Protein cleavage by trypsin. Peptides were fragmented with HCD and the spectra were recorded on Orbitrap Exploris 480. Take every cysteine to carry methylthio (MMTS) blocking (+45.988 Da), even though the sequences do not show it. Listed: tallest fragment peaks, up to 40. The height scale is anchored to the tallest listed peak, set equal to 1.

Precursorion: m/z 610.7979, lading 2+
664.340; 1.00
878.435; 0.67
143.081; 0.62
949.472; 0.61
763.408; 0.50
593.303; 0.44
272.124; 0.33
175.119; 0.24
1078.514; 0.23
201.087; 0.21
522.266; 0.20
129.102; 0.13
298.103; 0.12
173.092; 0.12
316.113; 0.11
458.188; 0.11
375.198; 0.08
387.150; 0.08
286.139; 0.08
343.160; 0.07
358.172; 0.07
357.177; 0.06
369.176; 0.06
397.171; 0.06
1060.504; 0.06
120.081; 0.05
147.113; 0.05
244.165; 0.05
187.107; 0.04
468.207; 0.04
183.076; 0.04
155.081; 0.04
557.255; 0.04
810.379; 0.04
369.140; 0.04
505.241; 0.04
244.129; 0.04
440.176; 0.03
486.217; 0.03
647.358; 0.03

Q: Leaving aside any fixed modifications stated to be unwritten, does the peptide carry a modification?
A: No.

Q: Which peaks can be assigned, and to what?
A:
m/z 120.08: immonium F
m/z 143.08: b2
m/z 173.09: internal AE-CO
m/z 175.12: y1
m/z 183.08: internal AE-H2O
m/z 201.09: internal AE
m/z 244.13: a3
m/z 272.12: b3
m/z 286.14: internal ADV
m/z 298.10: internal EAD-H2O
m/z 316.11: internal EAD
m/z 343.16: b4
m/z 357.18: internal ADVA
m/z 358.17: y3-NH3
m/z 375.20: y3
m/z 387.15: internal AEAD
m/z 440.18: b5-H2O
m/z 458.19: b5
m/z 505.24: y4-NH3
m/z 522.27: y4
m/z 557.26: b6
m/z 593.30: y5
m/z 664.34: y6
m/z 763.41: y7
m/z 878.44: y8
m/z 949.47: y9
m/z 1060.50: y10-H2O
m/z 1078.51: y10

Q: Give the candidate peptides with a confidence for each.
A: AAEADVAAFAER
Confidence: 99%

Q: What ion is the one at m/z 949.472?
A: The annotation at m/z 949.472 is y9, which stands for the last 9 residues (ADVAAFAER), charge 1+.

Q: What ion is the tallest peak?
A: You are looking at y6 at m/z 664.340, which corresponds to the last 6 residues (AAFAER), charge 1+.

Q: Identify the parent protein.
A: RNA helicase (AXG93_4735s1010, A0A176WQ92), residues 481 to 492.